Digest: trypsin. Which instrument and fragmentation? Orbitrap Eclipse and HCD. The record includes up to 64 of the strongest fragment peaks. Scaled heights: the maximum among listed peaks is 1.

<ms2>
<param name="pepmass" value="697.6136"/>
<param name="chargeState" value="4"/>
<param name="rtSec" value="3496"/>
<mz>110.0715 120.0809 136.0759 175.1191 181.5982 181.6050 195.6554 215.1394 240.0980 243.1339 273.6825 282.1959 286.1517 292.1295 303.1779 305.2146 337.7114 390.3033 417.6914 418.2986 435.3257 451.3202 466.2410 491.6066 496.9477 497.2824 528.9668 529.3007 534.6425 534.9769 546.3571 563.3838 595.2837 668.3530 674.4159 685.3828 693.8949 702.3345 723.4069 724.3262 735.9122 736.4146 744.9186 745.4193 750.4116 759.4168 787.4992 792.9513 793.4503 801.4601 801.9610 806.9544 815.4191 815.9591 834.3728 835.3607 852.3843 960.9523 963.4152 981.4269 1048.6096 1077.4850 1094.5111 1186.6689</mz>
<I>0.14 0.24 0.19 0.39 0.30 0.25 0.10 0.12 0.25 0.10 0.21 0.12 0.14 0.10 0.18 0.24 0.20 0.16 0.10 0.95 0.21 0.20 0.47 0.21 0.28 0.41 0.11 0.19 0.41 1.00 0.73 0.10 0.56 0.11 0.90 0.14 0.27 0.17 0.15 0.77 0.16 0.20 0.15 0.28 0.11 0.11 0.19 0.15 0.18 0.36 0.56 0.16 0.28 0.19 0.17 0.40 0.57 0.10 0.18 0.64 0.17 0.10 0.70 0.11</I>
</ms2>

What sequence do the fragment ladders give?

Neutral mass 2786.425 Da (precursor m/z 697.6136, 4+).

The y series goes from the C-terminus, and its starting value is water plus a proton (19.018):
y1 175.1191: +156.1013 = R
y2 303.1779: +128.0588 = Q
y3 466.2410: +163.0631 = Y
y4 595.2837: +129.0427 = E
y5 724.3262: +129.0425 = E
y6 852.3843: +128.0581 = Q
y7 981.4269: +129.0426 = E
y8 1094.5111: +113.0842 = L/I
How far from the last y ion to MH+? 1692.92 = a stretch of undetermined residues

b ladder from the N-terminus, baseline proton = 1.007:
b1 418.2986: +417.2913 = L/I with the terminal +304.21
b2 546.3571: +128.0585 = Q
b3 674.4159: +128.0588 = Q
b4 787.4992: +113.0833 = L/I
b6 1048.6096: +261.1104 = a gap that could be F + N

From b 1048.6096, y 1094.5111 and the neutral mass: 645.32 = a stretch of undetermined residues

The steps fix [TMTpro]-LQQL<261.1104><645.32>LEQEEYQR, where a mass stands for residues that they leave open. I and L are not distinguished.

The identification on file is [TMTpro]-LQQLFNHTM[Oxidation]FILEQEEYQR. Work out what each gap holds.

261.1104 = FN (calculated 261.111)
645.32 = HTM[Oxidation]FI (calculated 645.294)
Calculated mass 2786.402 Da; observed 2786.425 Da.

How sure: 0.90
Fragment assignments: [(110.0715, "H immonium"), (120.0809, "F immonium"), (136.0759, "Y immonium"), (175.1191, "y1"), (215.1394, "internal LE-CO"), (243.1339, "internal LE"), (286.1517, "y2-NH3"), (292.1295, "internal YQ"), (303.1779, "y2"), (305.2146, "whole tag"), (390.3033, "a1"), (417.6914, "y6-H2O++"), (418.2986, "b1"), (466.2410, "y3"), (546.3571, "b2"), (595.2837, "y4"), (674.4159, "b3"), (724.3262, "y5"), (787.4992, "b4"), (834.3728, "y6-H2O"), (835.3607, "y6-NH3"), (852.3843, "y6"), (963.4152, "y7-H2O"), (981.4269, "y7"), (1048.6096, "b6"), (1077.4850, "y8-NH3"), (1094.5111, "y8")]